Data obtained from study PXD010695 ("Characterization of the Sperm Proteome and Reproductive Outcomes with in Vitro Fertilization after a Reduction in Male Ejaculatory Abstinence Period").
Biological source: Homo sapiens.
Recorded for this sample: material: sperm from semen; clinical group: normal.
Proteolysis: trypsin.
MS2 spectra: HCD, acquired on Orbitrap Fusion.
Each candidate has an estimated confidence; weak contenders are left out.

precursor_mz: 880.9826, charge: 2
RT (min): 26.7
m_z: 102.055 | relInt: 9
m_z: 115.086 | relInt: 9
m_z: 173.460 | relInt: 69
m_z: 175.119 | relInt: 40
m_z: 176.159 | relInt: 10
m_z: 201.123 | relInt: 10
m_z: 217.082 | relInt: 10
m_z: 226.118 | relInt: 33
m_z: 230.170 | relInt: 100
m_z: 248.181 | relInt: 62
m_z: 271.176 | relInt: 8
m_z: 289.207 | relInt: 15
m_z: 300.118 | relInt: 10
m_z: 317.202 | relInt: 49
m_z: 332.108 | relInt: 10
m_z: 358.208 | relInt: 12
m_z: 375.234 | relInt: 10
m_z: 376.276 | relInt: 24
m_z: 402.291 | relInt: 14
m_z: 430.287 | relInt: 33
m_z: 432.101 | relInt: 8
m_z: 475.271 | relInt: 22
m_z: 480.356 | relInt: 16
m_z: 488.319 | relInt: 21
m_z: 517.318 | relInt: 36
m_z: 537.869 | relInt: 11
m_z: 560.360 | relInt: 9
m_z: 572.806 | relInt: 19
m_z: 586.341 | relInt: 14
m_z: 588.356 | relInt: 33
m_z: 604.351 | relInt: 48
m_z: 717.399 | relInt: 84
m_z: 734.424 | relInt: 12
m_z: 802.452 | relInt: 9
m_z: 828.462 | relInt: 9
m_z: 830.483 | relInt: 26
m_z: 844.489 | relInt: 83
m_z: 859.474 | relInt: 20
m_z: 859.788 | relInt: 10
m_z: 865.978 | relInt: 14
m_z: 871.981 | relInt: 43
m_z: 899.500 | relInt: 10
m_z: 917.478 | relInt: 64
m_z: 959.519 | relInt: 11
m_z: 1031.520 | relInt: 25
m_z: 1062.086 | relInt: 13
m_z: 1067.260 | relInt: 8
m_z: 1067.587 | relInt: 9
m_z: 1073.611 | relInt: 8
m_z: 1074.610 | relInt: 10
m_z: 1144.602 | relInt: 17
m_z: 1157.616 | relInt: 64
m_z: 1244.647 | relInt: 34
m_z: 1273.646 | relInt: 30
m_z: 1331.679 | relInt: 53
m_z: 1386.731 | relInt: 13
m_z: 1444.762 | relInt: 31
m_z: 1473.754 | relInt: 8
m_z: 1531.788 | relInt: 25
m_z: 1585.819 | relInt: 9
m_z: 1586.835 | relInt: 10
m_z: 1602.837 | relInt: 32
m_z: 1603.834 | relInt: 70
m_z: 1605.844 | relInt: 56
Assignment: (tmt)-SLSSPTDNLELSLR (prob. 0.99)
Elemental formula: C72[13C]4H130N19[15N]O27; Calculated mass: 1759.9519 Da; Matched intensity: 55%; Taxon: Homo sapiens; Measured neutral mass: 1759.951 Da
Peak assignments: 175.119 [y1+]; 375.234 [y3+]; 488.319 [y4+]; 844.489 [y7+]; 959.519 [y8+]; 1157.616 [y10+]; 1244.647 [y11+]; 1331.679 [y12+]; 1444.762 [y13+]; 317.202 [b1+]; 430.287 [b2+]; 517.318 [b3+]; 604.351 [b4+]; 802.452 [b6+]; 917.478 [b7+]; 1031.520 [b8+]; 1144.602 [b9+]; 1273.646 [b10+]; 1386.731 [b11+]; 1473.754 [b12+]; 1586.835 [b13+]; 271.176 [y2-NH3+]; 358.208 [y3-NH3+]; 586.341 [b4-H2O+]; 289.207 [a1+]; 402.291 [a2+]; 871.981 [precursor-H2O++]; 201.123 [int LS]; 217.082 [int TD]; 102.055 [immonium E]; 230.170 [cleaved tag]